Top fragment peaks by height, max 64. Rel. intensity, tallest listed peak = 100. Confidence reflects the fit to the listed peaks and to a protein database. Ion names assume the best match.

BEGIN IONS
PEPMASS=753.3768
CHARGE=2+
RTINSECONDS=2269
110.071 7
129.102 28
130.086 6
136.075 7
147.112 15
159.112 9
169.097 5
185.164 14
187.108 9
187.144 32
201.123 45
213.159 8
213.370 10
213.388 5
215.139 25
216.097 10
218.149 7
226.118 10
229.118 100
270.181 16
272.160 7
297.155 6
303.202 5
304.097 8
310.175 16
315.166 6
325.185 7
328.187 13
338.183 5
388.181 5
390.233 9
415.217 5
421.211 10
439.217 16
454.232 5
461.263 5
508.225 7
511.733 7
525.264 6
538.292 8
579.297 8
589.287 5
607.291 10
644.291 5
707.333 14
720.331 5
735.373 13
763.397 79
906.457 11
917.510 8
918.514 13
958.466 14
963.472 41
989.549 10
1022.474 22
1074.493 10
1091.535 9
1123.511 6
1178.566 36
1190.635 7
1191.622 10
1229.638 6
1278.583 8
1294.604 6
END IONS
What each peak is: 129.102: y_1-H2O, 130.086: y_1-NH3, 136.075: imm. Y, 147.112: y_1, 201.123: a_2, 229.118: b_2, 310.175: y_2, 325.185: int(PQV), 328.187: b_3, 421.211: y_3-H2O, 439.217: y_3, 454.232: int(EPQV), 538.292: y_4, 763.397: y_6, 1178.566: y_10
Best match: VEVTQGEPQVEYK
Confidence: confident, 99%
Error: -1.3 ppm; Share of listed intensity explained: 44%; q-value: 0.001; From protein: Elongation factor G (fusA, A0ABU7INS6); Position in protein: 483-495; Residues whose order the peaks leave open: V1-E2, T4-E7, P8-Q9

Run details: The sample under study is from Maribacter sp. MAR_2009_72. Digested with trypsin. Spectra were recorded on Q Exactive HF using HCD fragmentation.